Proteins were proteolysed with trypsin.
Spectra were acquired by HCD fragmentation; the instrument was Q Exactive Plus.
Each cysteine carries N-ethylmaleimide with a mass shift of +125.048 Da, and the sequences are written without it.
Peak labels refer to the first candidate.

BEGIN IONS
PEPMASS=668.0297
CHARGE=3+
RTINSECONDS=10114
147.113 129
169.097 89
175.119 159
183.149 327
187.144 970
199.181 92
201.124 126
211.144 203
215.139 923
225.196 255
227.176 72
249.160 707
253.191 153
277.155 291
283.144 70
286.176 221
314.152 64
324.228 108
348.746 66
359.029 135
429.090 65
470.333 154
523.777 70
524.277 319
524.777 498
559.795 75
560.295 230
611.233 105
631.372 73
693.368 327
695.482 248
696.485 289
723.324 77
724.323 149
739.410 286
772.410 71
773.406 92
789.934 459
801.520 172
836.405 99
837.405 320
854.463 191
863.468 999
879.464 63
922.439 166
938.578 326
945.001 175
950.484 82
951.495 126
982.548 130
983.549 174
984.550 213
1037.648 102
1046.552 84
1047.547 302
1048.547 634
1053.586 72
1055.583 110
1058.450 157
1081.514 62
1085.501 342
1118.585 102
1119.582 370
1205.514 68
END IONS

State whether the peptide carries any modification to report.
Negative.

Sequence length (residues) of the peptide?
Its length is 17 residues.

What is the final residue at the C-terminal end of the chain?
R, that is, arginine.

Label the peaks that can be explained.
y1 175.119, y7 801.520, y8 938.578, y9 1037.648, y11^2 631.372, y13^2 739.410, y14^2 789.934, y15^2 863.468, y16^2 945.001, b2 277.155, y6-H2O^2 348.746, y15-H2O^2 854.463, a2 249.160

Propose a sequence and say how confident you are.
- LYFTSESHVHSLLTVLR	secure, 99%

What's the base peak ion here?
m/z 863.468 is y15^2: the last 15 residues (FTSESHVHSLLTVLR), charge 2+.

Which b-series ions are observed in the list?
b2.

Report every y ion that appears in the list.
y1, y7, y8, y9, y11, y13, y14, y15 and y16.

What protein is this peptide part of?
Inositol hexakisphosphate and diphosphoinositol-pentakisphosphate kinase (l(1)G0196, Q9VR59), residues 853 to 869 (not unique: other genes encoding it, 1).